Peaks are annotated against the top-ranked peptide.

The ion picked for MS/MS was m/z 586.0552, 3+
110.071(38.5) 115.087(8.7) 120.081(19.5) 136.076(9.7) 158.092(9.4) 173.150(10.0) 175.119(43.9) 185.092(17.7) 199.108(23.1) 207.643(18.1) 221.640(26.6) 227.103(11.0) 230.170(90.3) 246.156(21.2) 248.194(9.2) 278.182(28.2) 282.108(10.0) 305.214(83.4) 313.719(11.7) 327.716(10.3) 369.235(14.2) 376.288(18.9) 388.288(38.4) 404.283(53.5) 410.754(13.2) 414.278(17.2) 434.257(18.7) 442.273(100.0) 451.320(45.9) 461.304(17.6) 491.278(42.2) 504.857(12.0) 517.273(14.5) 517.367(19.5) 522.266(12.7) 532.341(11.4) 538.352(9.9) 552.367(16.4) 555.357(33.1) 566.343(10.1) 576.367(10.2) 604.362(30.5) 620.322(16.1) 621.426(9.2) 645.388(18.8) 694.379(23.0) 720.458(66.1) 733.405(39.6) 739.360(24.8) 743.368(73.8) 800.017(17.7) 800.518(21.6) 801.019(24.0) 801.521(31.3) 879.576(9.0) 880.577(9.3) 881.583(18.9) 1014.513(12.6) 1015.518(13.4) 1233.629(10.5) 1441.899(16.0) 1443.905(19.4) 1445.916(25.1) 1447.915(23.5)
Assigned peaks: 305.214 intact tag, 376.288 a1, 404.283 b1, 451.320 y1, 517.367 b2, 552.367 y2, 720.458 y4
Candidates:
* (+304.21)-VISK(+304.21)PATK(+304.21), probable, 90%
PTMs: a TMTpro tag on the N-terminus, a TMTpro tag on K4 and a TMTpro tag on K8 | Elemental formula: C62[13C]21H145N13[15N]6O20 | Error: -0.1 ppm | Intensity explained: 19% | Cleavages seen: 5 of 7 | Species: Homo sapiens | Observed mass: 1755.144 Da

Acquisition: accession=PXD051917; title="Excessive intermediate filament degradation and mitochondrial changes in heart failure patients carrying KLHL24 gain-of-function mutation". The sample was sourced from Homo sapiens. The protease here was trypsin. Setup: Orbitrap Exploris 480, HCD.